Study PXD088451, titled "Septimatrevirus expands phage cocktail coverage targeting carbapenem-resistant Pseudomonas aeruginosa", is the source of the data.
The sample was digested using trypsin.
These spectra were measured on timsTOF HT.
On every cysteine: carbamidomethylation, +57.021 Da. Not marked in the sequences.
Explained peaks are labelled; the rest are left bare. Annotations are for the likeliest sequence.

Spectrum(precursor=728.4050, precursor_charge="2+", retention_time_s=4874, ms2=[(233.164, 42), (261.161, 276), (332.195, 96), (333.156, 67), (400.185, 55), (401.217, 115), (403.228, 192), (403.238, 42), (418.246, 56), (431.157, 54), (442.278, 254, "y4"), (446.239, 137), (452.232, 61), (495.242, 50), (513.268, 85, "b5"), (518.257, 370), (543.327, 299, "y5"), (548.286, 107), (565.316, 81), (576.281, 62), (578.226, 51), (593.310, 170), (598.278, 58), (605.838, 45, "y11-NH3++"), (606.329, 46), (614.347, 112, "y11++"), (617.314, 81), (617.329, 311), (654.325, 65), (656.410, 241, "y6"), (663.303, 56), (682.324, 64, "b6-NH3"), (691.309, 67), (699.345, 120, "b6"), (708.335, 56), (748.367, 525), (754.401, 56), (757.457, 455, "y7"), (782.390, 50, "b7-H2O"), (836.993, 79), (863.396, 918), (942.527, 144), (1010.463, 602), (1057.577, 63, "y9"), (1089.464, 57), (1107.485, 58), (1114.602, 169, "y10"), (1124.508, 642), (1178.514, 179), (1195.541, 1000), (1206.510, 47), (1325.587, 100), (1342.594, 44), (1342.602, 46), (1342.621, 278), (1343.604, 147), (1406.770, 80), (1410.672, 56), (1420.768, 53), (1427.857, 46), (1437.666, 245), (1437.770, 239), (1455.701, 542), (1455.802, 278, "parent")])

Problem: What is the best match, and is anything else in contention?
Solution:
* IDIGNWTITPGIR, firm, 99%

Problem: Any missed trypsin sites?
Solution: No.

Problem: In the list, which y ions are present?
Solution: y4, y5, y6, y7, y9, y10 and y11.

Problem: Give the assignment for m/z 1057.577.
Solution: What appears at m/z 1057.577 is y9, namely the last 9 residues (NWTITPGIR), charge 1+.

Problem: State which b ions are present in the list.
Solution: b5 and b6.